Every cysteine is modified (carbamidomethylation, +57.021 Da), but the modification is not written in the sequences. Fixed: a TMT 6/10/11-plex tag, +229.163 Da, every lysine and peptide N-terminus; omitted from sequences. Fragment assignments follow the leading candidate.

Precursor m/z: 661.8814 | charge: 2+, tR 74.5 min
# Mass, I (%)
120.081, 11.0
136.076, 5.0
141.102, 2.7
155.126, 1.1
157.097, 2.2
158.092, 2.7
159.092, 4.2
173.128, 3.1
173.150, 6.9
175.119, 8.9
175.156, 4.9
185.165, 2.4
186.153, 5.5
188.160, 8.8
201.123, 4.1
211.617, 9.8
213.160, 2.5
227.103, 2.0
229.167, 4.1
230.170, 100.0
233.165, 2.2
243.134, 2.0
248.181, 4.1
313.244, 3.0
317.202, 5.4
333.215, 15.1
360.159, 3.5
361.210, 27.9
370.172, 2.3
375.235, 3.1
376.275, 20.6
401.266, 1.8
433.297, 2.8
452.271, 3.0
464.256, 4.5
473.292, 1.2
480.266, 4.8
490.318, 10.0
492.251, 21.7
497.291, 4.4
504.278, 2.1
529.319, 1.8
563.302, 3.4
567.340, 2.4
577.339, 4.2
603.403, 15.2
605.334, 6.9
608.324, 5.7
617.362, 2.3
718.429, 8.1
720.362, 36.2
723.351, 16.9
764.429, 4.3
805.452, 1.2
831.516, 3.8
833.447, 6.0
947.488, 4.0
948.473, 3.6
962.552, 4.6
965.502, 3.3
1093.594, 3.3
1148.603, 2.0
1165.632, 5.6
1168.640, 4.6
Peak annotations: 376.28 y1 +K, 490.32 y2 +N, 603.40 y3 +L, 718.43 y4 +D, 831.52 y5 +L, 962.55 y6 +M, 361.21 b1 +M, 492.25 b2 +M, 605.33 b3 +L, 720.36 b4 +D, 833.45 b5 +L, 947.49 b6 +N, 473.29 y2-NH3, 333.22 a1, 464.26 a2, 577.34 a3, 805.45 a5, 360.16 int MLD, 230.17 intact tag
Best hit: MMLDLNK
Reliability: 99%
Other possibilities: none
Mass error: -1.6 ppm; Intensity explained: 61%; Bonds covered: 6 of 6; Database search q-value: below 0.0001; Taxon: Mus musculus; Measured neutral mass: 1321.748 Da
Probably co-isolated: SYQDPSNAQFLESIR (3+, m/z 662.00): 175.12 y1, 375.24 y3, 480.27 b2, 504.28 y4, 608.32 b3, 617.36 y5, 723.35 b4, 764.43 y6

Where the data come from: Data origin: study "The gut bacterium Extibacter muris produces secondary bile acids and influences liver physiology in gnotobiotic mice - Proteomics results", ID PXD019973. The sample derives from Mus musculus. Experimental condition: material: liver. The digesting enzyme was trypsin. Mass spectrometer used: Q Exactive HF.